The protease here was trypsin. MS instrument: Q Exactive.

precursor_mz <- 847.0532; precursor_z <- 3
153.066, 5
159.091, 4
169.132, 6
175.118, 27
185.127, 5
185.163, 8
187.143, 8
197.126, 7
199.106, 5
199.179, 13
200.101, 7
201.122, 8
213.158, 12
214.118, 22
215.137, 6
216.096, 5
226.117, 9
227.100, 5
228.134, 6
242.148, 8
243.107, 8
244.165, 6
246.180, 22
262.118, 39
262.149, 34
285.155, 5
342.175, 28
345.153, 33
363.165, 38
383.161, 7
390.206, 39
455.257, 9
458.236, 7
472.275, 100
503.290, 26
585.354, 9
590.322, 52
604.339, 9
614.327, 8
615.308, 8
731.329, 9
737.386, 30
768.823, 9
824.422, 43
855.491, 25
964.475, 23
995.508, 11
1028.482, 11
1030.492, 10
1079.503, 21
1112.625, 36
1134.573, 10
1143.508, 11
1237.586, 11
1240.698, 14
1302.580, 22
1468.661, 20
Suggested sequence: FNTIGVSDGISM[Oxidation]GTDGMSYSLQSR
P(correct): 0.85
PTMs: oxidation on M12 | Elemental formula: C105H167N29O40S2 | Calculated monoisotopic mass: 2538.1367 Da | Mass error: +0.4 ppm | Share of listed intensity explained: 34% | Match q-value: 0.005 | Observed mass: 2538.138 Da | Order not shown by the fragments: F1-N2, I4-T14, G16-Y19
Marked peaks:
153.066, 5 none
159.091, 4 none
169.132, 6 none
175.118, 27 y1
185.127, 5 none
185.163, 8 none
187.143, 8 none
197.126, 7 none
199.106, 5 none
199.179, 13 none
200.101, 7 none
201.122, 8 none
213.158, 12 none
214.118, 22 none
215.137, 6 none
216.096, 5 none
226.117, 9 none
227.100, 5 none
228.134, 6 none
242.148, 8 none
243.107, 8 none
244.165, 6 none
246.180, 22 none
262.118, 39 b2
262.149, 34 y2
285.155, 5 none
342.175, 28 none
345.153, 33 b3-18
363.165, 38 b3
383.161, 7 none
390.206, 39 y3
455.257, 9 none
458.236, 7 b4-18
472.275, 100 none
503.290, 26 y4
585.354, 9 none
590.322, 52 y5
604.339, 9 none
614.327, 8 b6-18
615.308, 8 b6-17
731.329, 9 none
737.386, 30 none
768.823, 9 none
824.422, 43 none
855.491, 25 none
964.475, 23 none
995.508, 11 none
1028.482, 11 y9
1030.492, 10 none
1079.503, 21 none
1112.625, 36 none
1134.573, 10 none
1143.508, 11 y10
1237.586, 11 none
1240.698, 14 none
1302.580, 22 none
1468.661, 20 none